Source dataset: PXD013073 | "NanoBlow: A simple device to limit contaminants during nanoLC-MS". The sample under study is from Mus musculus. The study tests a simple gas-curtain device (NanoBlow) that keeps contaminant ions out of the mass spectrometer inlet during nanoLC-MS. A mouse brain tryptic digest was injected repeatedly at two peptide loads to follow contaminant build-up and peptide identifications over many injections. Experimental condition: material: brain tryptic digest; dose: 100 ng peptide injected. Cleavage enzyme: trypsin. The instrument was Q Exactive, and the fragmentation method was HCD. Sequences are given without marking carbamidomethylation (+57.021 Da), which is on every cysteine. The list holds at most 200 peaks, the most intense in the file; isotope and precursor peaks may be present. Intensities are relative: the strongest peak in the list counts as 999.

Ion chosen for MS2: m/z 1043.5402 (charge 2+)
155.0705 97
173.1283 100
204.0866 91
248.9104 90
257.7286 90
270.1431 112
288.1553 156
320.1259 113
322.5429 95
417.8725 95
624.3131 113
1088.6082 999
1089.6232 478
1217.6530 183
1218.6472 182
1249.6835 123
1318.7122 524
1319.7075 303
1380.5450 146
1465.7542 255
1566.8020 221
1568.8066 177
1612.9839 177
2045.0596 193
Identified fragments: 1088.6082 (y9), 1217.6530 (y10 +E), 1318.7122 (y11 +T), 1465.7542 (y12 +F), 1566.8020 (y13 +T), 288.1553 (b3 +SIS), 270.1431 (b3-H2O), 173.1283 (a2), 320.1259 (internal-SMT), 1218.6472 (y10 isotope), 1319.7075 (y11 isotope)
Rank 1: SISMTTFTEPEVLFLQSR
Estimated confidence: probable
Competing matches: none in contention
Elemental formula: C93H148N22O30S
Calculated mass: 2085.0452 Da
Error: +9.9 ppm
Bonds covered: 6 of 17
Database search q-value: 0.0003
Protein match: Arf-GAP domain and FG repeat-containing protein 2 (Agfg2, Q80WC7)
Protein positions: 85-102
Taxon: Mus musculus
Precursor neutral mass: 2085.066 Da
Residues the ladder does not order: S1-S3, M4-T5, P10-R18